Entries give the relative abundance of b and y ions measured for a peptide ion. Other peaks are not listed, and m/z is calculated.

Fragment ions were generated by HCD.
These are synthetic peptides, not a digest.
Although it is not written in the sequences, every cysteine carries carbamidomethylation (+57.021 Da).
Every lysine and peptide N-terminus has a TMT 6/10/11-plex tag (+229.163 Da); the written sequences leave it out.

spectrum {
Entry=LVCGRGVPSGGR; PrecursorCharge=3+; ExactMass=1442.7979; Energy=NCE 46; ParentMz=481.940
#m/e,RelativeIntensity %,Ion
175.119,100,y1
232.140,6,y2
237.127,9,y5++
289.162,13,y3
343.254,57,b1
376.194,27,y4
408.242,12,b5++
436.752,10,b6++
442.323,38,b2
473.247,74,y5
486.287,10,b7++
501.749,4,y10++
534.813,2,b8++
551.283,6,y11++
572.315,7,y6
578.329,3,b9++
602.353,15,b3
629.337,30,y7
659.375,12,b4
785.438,3,y8
}

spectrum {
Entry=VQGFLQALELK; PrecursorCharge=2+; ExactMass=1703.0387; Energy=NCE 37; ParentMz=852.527
#m/e,RelativeIntensity %,Ion
329.239,100,b1
376.276,91,y1
457.297,68,b2
489.360,87,y2
514.319,41,b3
618.402,56,y3
661.387,85,b4
731.486,49,y4
774.471,61,b5
802.524,61,y5
902.530,75,b6
930.582,44,y6
973.567,60,b7
1043.666,32,y7
1086.651,38,b8
1190.735,11,y8
1215.693,51,b9
1247.756,37,y9
1328.778,20,b10
1375.815,36,y10
}

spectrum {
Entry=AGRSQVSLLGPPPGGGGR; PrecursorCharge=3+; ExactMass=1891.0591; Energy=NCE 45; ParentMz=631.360
#m/e,RelativeIntensity %,Ion
175.119,38,y1
232.140,4,y2
250.632,22,y6++
257.669,13,b3++
289.162,4,y3
299.159,35,y7++
301.185,4,b4++
301.207,8,b1
346.183,7,y4
347.685,10,y8++
358.229,8,b2
365.214,15,b5++
403.205,26,y5
414.748,12,b6++
458.264,78,b7++
500.258,100,y6
514.806,59,b8++
571.348,27,b9++
597.310,92,y7
599.859,73,b10++
601.362,19,b4
648.385,4,b11++
694.363,46,y8
729.421,8,b5
751.385,71,y9
828.489,5,b6
859.481,5,b17++
864.469,25,y10
915.521,26,b7
977.553,9,y11
1028.605,16,b8
1064.585,15,y12
1141.689,8,b9
1163.653,5,y13
1198.711,14,b10
1291.712,2,y14
1378.744,5,y15
}

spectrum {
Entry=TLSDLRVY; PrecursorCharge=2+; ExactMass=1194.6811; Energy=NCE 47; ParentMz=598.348
#m/e,RelativeIntensity %,Ion
182.081,11,y1
281.150,10,y2
331.218,33,b1
437.251,6,y3
444.302,23,b2
458.277,4,b6++
531.334,17,b3
550.335,79,y4
646.361,100,b4
665.362,2,y5
752.394,2,y6
759.445,9,b5
865.478,3,y7
}

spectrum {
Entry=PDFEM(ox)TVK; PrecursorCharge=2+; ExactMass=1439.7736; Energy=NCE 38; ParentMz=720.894
#m/e,RelativeIntensity %,Ion
376.276,58,y1
442.250,100,b2
475.344,49,y2
576.392,20,y3
589.318,18,b3
718.361,32,b4
723.427,2,y4
852.470,1,y5
865.396,2,b5
966.444,1,b6
999.538,2,y6
1065.512,2,b7
}

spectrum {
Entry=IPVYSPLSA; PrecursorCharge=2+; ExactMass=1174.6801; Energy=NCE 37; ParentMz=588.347
#m/e,RelativeIntensity %,Ion
177.087,38,y2
290.171,2,y3
343.254,100,b1
387.224,17,y4
440.307,8,b2
474.256,2,y5
539.375,86,b3
702.439,58,b4
789.471,91,b5
886.524,2,b6
999.608,7,b7
}

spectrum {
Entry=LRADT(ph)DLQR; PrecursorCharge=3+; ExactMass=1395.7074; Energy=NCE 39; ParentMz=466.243
#m/e,RelativeIntensity %,Ion
175.119,79,y1
250.181,29,b2++
285.700,4,b3++
303.178,23,y2
343.213,100,b4++
343.254,13,b1
416.262,86,y3
433.720,8,b5++
491.234,13,b6++
531.289,36,y4
685.419,4,b4
}

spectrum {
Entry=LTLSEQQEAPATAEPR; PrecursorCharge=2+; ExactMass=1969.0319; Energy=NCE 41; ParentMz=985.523
#m/e,RelativeIntensity %,Ion
175.119,27,y1
272.172,100,y2
343.254,41,b1
401.214,2,y3
444.302,40,b2
472.251,5,y4
557.386,22,b3
573.299,3,y5
644.418,19,b4
741.389,16,y7
773.461,20,b5
812.426,20,y8
901.519,16,b6
941.469,6,y9
1029.578,10,b7
1069.527,4,y10
1158.620,12,b8
1197.586,6,y11
1229.657,7,b9
1326.628,3,y12
1413.661,7,y13
1526.745,3,y14
1627.792,4,y15
}

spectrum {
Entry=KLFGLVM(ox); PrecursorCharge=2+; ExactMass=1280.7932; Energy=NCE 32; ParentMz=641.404
#m/e,RelativeIntensity %,Ion
166.053,16,y1
265.122,13,y2
452.805,11,b4++
509.347,70,b5++
558.881,100,b6++
587.428,9,b1
700.512,4,b2
847.581,3,b3
904.602,4,b4
1017.686,9,b5
1116.755,5,b6
}

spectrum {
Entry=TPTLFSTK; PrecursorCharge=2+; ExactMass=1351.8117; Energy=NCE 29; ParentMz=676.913
#m/e,RelativeIntensity %,Ion
331.218,86,b1
376.276,8,y1
477.323,7,y2
511.808,14,y7++
529.318,5,b3
564.355,17,y3
642.402,12,b4
711.424,20,y4
789.471,9,b5
824.508,6,y5
876.503,5,b6
925.556,4,y6
977.551,3,b7
1022.608,100,y7
}

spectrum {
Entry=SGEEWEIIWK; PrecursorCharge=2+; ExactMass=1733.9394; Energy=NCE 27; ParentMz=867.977
#m/e,RelativeIntensity %,Ion
317.202,16,b1
374.224,6,b2
376.276,67,y1
503.266,41,b3
562.355,100,y2
632.309,41,b4
675.439,45,y3
788.523,34,y4
818.388,18,b5
917.566,20,y5
947.431,39,b6
1060.515,33,b7
1103.645,25,y6
1173.599,47,b8
1232.688,13,y7
1359.678,14,b9
1418.752,5,y9
}

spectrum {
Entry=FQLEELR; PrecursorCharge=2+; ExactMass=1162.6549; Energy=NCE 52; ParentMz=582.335
#m/e,RelativeIntensity %,Ion
175.119,100,y1
288.203,57,y2
377.239,58,b1
417.246,11,y3
505.297,85,b2
546.288,3,y4
618.381,22,b3
659.372,4,y5
747.424,12,b4
787.431,1,y6
876.466,2,b5
}

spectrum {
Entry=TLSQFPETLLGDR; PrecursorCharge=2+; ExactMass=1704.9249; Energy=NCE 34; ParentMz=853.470
#m/e,RelativeIntensity %,Ion
175.119,100,y1
290.146,4,y2
331.218,71,b1
347.167,13,y3
444.302,49,b2
460.251,12,y4
531.334,34,b3
573.336,7,y5
659.393,59,b4
674.383,36,y6
803.426,4,y7
806.461,85,b5
900.479,60,y8
903.514,1,b6
1032.556,16,b7
1047.547,25,y9
1133.604,12,b8
1175.605,10,y10
1246.688,9,b9
1262.638,32,y11
1359.772,6,b10
1375.722,22,y12
1416.794,1,b11
1531.821,15,b12
}